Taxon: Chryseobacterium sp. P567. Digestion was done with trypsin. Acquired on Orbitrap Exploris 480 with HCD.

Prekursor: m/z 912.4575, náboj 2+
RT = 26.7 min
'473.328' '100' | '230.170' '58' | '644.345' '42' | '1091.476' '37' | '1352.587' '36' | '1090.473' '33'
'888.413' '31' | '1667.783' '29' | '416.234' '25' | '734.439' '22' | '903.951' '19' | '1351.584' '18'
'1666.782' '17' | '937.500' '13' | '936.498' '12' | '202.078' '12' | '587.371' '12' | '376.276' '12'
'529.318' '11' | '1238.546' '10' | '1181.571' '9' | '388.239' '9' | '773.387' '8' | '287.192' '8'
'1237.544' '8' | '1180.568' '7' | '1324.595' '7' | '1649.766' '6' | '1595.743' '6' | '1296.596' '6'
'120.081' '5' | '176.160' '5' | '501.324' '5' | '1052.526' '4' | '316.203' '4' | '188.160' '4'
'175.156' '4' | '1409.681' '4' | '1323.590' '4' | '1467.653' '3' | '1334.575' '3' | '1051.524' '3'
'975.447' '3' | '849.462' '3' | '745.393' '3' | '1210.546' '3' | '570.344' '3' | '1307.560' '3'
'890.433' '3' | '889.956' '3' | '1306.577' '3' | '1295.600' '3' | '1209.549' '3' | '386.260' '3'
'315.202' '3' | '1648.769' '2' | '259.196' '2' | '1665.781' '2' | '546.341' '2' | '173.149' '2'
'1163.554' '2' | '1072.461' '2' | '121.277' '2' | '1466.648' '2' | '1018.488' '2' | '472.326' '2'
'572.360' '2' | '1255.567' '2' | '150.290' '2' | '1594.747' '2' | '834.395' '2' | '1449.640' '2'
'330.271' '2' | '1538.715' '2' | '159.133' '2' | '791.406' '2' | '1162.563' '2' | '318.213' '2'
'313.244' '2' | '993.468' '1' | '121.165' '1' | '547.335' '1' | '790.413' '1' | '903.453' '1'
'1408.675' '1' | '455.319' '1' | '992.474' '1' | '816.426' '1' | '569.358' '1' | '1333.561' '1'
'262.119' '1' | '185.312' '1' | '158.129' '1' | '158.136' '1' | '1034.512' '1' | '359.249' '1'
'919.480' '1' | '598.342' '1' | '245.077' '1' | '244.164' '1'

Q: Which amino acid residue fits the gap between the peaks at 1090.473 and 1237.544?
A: The difference is 147.071, which corresponds to phenylalanine (F), residue mass 147.068.

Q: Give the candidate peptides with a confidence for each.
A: (tmt)-GELDEDSDFNPK(tmt)
Reliability: confident, 99%

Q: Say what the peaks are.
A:
- 120.081: imm. F
- 230.170: intact tag
- 245.077: int(DE)
- 259.196: a1
- 262.119: int(FN)
- 287.192: b1
- 359.249: y1-NH3
- 376.276: y1
- 388.239: a2
- 416.234: b2
- 455.319: y2-H2O
- 473.328: y2
- 501.324: a3
- 529.318: b3
- 569.358: y3-H2O
- 570.344: y3-NH3
- 587.371: y3
- 644.345: b4
- 734.439: y4
- 745.393: a5
- 773.387: b5
- 849.462: y5
- 888.413: b6
- 903.453: p-H2O^2
- 903.951: p-NH3^2
- 919.480: y6-NH3
- 936.498: y6
- 937.500: y6 isotope
- 975.447: b7
- 1051.524: y7
- 1052.526: y7 isotope
- 1072.461: b8-H2O
- 1090.473: b8
- 1091.476: b8 isotope
- 1162.563: y8-H2O
- 1180.568: y8
- 1181.571: y8 isotope
- 1209.549: a9
- 1210.546: a9 isotope
- 1237.544: b9
- 1238.546: b9 isotope
- 1295.600: y9
- 1323.590: a10
- 1351.584: b10
- 1408.675: y10

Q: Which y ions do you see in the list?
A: y1, y2, y3, y4, y5, y6, y7, y8, y9 and y10.

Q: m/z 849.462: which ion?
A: Peak m/z 849.462 -> y5: the last 5 residues (DFNPK), charge 1+.

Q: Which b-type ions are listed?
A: b1, b2, b3, b4, b5, b6, b7, b8, b9 and b10.

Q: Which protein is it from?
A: NAD-dependent epimerase/dehydratase family protein (EG352_09105, A0AAD1DW50, Chryseobacterium indologenes), residues 136 to 147; it is shared, with other genes numbering 1.